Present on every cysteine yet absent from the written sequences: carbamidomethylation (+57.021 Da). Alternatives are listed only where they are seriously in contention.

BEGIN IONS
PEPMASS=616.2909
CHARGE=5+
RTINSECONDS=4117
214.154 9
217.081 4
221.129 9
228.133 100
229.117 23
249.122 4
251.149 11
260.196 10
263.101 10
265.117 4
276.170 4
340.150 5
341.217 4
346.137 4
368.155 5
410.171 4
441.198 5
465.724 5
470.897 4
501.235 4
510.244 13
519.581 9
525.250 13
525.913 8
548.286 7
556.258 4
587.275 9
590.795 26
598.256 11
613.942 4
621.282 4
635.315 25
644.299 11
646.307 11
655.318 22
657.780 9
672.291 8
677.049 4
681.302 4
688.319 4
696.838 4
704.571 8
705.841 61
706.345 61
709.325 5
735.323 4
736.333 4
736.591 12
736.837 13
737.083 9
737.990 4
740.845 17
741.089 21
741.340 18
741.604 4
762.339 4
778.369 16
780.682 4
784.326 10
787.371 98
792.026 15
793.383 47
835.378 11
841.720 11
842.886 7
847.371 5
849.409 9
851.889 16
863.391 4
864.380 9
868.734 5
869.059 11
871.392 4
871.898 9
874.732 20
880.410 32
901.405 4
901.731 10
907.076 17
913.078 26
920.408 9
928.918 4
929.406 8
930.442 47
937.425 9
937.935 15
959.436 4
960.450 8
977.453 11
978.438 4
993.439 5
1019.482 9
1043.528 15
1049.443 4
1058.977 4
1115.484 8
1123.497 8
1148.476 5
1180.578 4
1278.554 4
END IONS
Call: VQIDTFKENENGEYTEHLHSASCQIK
Confidence: moderate, 80%
Matched peaks:
217.08 int DT
221.13 int TF-CO
228.13 b2
229.12 int ID
249.12 int TF
251.15 int HL
260.20 y2
265.12 int YT
276.17 int FK
341.22 b3
368.16 int TEH
465.72 y8++
470.90 y12+++
525.25 y13+++
548.29 y4
587.28 y15+++
590.80 y10++
635.32 y5
646.31 y11-H2O++
655.32 y11++
688.32 b12++
696.84 y12-H2O++
705.84 y12++
706.35 y6
778.37 y13-H2O++
787.37 y13++
792.03 y20+++
793.38 y7
842.89 y14-H2O++
851.89 y14++
871.39 y15-H2O++
871.90 y15-NH3++
874.73 y22+++
880.41 y15++
913.08 y23+++
928.92 y16-NH3++
930.44 y8
937.43 y16++
1043.53 y9
1058.98 y18++
1123.50 y19++
1180.58 y10

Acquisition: The specimen is from Homo sapiens. Recorded for this sample: strain: K562; treatment: none (nuclear proteome); extract: nuclear extract, FASP digest; method: label-free, SAX fractionation; fraction: SAX pH 5. Digestion enzyme: trypsin. MS2 fragmentation method: HCD.